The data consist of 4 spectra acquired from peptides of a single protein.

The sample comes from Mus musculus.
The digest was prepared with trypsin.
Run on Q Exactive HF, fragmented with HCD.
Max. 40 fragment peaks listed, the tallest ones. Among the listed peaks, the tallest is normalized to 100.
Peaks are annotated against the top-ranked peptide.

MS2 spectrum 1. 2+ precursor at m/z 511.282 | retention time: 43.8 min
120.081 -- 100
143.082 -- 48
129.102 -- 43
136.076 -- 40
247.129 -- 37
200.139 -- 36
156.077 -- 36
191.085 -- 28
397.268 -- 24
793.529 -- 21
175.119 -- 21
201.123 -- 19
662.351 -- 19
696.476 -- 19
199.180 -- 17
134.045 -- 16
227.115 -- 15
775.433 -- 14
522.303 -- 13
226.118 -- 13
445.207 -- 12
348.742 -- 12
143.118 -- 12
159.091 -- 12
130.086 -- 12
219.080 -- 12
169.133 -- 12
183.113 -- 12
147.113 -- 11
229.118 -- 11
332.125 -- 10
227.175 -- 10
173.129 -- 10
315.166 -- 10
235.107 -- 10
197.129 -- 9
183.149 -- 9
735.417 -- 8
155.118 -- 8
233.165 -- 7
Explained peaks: 120.08 is imm(F), 247.13 is y2+, 200.14 is b2+, 662.35 is b6+, 134.05 is y1+, 775.43 is b7+, 445.21 is b4-NH3+, 183.11 is b2-NH3+, 229.12 is y2-H2O+, 315.17 is b3+
Call: AKDFSLILD
Confidence: secure, 98%

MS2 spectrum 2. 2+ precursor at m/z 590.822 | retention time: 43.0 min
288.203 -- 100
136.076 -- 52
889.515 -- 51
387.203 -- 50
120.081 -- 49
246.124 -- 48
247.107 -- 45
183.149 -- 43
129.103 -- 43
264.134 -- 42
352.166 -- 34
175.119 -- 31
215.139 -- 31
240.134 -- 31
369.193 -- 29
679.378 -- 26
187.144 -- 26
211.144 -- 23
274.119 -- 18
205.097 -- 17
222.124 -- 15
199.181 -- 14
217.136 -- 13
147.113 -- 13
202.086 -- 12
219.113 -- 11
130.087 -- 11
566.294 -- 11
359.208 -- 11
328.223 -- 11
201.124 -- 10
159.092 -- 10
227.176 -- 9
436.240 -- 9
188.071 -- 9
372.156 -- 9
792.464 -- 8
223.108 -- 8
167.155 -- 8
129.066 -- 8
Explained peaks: 288.20 is y2+, 136.08 is imm(Y), 889.52 is y7+, 264.13 is a2+, 175.12 is y1+, 679.38 is y5+, 274.12 is b2-H2O+, 566.29 is y4+, 372.16 is b3-NH3+, 792.46 is y6+
Call: QYPIIYDIR
Confidence: secure, 99%

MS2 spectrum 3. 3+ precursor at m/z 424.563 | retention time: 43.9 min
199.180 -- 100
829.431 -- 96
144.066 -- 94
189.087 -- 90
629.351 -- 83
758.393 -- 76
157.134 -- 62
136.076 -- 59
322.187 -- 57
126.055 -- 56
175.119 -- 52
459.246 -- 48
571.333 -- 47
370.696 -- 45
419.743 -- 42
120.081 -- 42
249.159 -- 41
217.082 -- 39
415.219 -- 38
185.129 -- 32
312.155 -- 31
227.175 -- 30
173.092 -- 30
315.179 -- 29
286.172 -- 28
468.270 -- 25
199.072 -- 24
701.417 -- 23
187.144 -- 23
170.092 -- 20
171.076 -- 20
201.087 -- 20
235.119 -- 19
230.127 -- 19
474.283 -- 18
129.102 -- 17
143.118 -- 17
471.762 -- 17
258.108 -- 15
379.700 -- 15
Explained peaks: 199.18 is internal IL-CO, 829.43 is y7+, 189.09 is a2+, 629.35 is y5+, 758.39 is y6+, 157.13 is internal LA-CO, 322.19 is y2+, 175.12 is y1+, 459.25 is y3+, 370.70 is y6-H2O++, 120.08 is imm(F), 217.08 is b2+, 415.22 is y7++, 185.13 is internal LA, 312.16 is b3-H2O+, 227.18 is internal IL, 173.09 is internal AE-CO, 315.18 is y5++, 199.07 is b2-H2O+, 201.09 is internal AE, 230.13 is y3++, 471.76 is y8++, 258.11 is internal AEG, 379.70 is y6++
Call: DTILAEGLHFR
Confidence: secure, 99%

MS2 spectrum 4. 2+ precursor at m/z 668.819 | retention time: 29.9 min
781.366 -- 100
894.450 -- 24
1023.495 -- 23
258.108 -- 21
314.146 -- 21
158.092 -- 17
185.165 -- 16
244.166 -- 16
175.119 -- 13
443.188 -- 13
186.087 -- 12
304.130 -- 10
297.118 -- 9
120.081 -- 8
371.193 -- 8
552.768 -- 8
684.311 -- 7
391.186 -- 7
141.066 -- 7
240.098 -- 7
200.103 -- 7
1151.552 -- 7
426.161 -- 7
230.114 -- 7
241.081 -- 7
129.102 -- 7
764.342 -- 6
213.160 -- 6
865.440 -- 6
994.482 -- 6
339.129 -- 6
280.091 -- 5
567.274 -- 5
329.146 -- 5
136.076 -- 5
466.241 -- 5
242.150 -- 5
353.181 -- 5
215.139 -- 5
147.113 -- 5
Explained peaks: 781.37 is y6+, 894.45 is y7+, 1023.50 is y8+, 258.11 is internal QE, 314.15 is b3+, 158.09 is a2+, 175.12 is y1+, 443.19 is b4+, 186.09 is b2+, 297.12 is b3-NH3+, 371.19 is internal QEL, 684.31 is y5+, 391.19 is y6++, 240.10 is internal QE-H2O, 200.10 is internal AQ, 1151.55 is y9+, 426.16 is b4-NH3+, 230.11 is internal QE-CO, 764.34 is y6-NH3+, 567.27 is y9-H2O++, 329.15 is internal AQE, 136.08 is imm(Y), 466.24 is y3+, 353.18 is internal QEL-H2O
Call: NAQELPSMYQR
Confidence: secure, 99%

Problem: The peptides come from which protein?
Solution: Prohibitin-2 (Phb2, O35129).

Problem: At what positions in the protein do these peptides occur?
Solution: DTILAEGLHFR (61-71), QYPIIYDIR (76-84), NAQELPSMYQR (113-123), AKDFSLILD (172-180).

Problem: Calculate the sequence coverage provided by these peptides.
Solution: 40 of 299 residues, which is 13%.